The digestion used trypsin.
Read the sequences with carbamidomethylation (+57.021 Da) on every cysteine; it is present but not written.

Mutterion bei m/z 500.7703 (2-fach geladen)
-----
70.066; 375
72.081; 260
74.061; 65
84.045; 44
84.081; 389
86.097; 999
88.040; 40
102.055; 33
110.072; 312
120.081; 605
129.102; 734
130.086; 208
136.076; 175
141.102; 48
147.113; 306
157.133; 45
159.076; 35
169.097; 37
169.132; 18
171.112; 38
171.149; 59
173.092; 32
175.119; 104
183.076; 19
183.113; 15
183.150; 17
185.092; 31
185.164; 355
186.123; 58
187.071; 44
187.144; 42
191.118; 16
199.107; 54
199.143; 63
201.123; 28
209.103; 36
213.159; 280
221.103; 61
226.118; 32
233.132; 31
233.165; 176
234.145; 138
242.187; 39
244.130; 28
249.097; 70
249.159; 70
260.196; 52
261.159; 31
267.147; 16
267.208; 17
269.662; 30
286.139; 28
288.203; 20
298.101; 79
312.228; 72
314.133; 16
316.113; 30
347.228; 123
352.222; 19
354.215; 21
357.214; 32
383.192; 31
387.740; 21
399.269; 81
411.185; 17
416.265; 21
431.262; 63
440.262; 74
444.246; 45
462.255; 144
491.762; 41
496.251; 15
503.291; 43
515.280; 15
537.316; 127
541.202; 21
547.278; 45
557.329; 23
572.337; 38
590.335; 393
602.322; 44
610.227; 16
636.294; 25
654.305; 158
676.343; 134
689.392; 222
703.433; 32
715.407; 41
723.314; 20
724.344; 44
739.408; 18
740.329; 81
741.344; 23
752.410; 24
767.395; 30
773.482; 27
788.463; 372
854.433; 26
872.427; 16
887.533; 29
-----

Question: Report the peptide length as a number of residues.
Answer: Number of residues: 9.

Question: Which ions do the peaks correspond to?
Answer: 147.113 -> y1+ +K; 234.145 -> y2+ +S; 347.228 -> y3+ +L; 462.255 -> y4+ +D; 703.433 -> y6+ +LK; 352.222 -> y6++; 387.740 -> y7++ +A; 298.101 -> b3+ +(-17.03)-QDA; 411.185 -> b4+ +L; 654.305 -> b6+ +KD; 767.395 -> b7+ +L; 854.433 -> b8+ +S; 129.102 -> y1-H2O+; 130.086 -> y1-NH3+; 444.246 -> y4-H2O+; 572.337 -> y5-H2O+; 636.294 -> b6-H2O+; 84.045 -> a1+; 383.192 -> a4+; 491.762 -> p-H2O++; 357.214 -> internal LKD; 84.081 -> immonium K-NH3; 86.097 -> immonium L/I; 88.040 -> immonium D

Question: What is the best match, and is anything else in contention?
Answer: (-17.03)-QDALKDLSK (0.99)
Looks chimeric with: IVVVSSGAIR (2+, m/z 500.81): 175.119 -> y1+; 213.159 -> b2+; 288.203 -> y2+; 312.228 -> b3+; 416.265 -> y4+; 503.291 -> y5+; 689.392 -> y7+; 788.463 -> y8+; 887.533 -> y9+